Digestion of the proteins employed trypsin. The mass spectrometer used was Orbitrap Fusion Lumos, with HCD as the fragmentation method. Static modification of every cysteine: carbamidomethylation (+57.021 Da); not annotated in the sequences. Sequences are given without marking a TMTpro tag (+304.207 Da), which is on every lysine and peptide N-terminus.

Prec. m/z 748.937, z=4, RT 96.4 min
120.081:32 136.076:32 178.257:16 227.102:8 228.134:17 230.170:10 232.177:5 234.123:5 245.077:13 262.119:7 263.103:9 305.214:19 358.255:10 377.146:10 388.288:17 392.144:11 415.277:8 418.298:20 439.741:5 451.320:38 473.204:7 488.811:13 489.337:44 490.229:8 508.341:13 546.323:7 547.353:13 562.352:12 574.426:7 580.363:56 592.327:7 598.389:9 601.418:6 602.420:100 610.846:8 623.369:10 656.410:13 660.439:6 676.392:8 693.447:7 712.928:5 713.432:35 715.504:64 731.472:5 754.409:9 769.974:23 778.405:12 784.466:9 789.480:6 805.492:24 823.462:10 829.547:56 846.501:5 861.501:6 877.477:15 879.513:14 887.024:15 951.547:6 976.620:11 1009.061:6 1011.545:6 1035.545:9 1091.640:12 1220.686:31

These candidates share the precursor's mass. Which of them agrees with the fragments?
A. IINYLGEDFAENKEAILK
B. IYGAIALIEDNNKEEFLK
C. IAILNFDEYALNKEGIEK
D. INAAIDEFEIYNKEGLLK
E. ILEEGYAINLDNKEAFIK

Best fit: C
Counting the matched b and y ions gives 2 for A, 2 for B, 19 for C, 2 for D and 4 for E.

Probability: 99%
Fragment assignments:
b3	602.42
b4	715.50
b5	829.55
y2	580.36
b2	489.34
y1	451.32
y7++	713.43
imm. Y	136.08
imm. F	120.08
b8	1220.69
y9++	805.49
y8++	769.97
b1	418.30
cleaved tag	305.21
internal LN	228.13
y10++	887.02
y5	879.51
y6++	656.41
internal NK	547.35
internal DE	245.08
b7	1091.64
y2-H2O	562.35
b6	976.62
internal FDE	392.14
internal NFD	377.15
internal FD	263.10
internal LNFD	490.23
internal NKE	676.39
y3	693.45
internal NF	262.12
a3	574.43
y5-H2O	861.50
internal LNK	660.44
y12++	1009.06
internal LNKE	789.48
y11++	951.55
internal NF-CO	234.12
internal ALNK	731.47
Likely interfering peptide: ASEWVQQVSGLMDGK (3+), giving y2 508.34, b3 592.33, y3 623.37, y4 754.41, b4 778.41, b5 877.48, y7 1011.55